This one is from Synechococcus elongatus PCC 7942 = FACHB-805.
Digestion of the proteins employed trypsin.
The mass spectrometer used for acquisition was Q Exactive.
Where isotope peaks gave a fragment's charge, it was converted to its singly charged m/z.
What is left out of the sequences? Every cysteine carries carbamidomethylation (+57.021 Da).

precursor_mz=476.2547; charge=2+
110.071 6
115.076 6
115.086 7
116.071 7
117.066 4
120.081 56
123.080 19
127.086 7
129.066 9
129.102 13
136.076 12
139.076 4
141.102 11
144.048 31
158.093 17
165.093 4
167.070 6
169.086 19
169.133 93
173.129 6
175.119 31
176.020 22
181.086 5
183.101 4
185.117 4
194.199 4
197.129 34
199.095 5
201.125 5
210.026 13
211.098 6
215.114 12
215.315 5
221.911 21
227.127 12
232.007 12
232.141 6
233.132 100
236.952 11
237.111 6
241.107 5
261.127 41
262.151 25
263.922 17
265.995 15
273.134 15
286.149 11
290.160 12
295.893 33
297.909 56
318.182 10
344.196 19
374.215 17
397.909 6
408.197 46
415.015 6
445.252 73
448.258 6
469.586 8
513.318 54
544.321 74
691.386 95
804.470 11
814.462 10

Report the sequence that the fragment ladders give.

Taking the precursor at m/z 476.2547 with its charge of 2+, we get a neutral mass of 950.495 Da.

For the y series, read from the C-terminus and start from water plus a proton (19.018):
y1 175.119: +156.101 = R
y2 232.141: +57.022 = G
y4 374.215: +142.074 = tentatively A + A
y5 445.252: +71.037 = A
y6 544.321: +99.069 = V
y7 691.386: +147.065 = F
y8 804.470: +113.084 = L/I
End of the y ladder to MH+: 147.03 = M(+15.99)

b ladder as read from the N-terminus, with a proton (1.007) as the base:
b2 261.127: +260.120 = a gap that could be L/I + M(+15.99), or P + Y
b3 408.197: +147.070 = F

Putting the steps together: M[+15.9949]LFVA<gap 142.074>GR. This is not a full sequence. L = Leu or Ile.

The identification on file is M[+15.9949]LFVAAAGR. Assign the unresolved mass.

- AA: calculated 142.074, observed 142.074
Its calculated mass is 950.501 Da, and the precursor gives 950.495.

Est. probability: 90%
Peak assignments: y1 175.12 | y2 232.14 | y4 374.22 | y5 445.25 | y6 544.32 | y7 691.39 | y8 804.47 | b2 261.13 | b3 408.20 | y1-NH3 158.09 | y2-NH3 215.11 | y3-NH3 286.15 | b2-CH4SO 197.13 | b3-CH4SO 344.20 | a2 233.13 | int. AG 129.07 | int. FVA 318.18 | imm F 120.08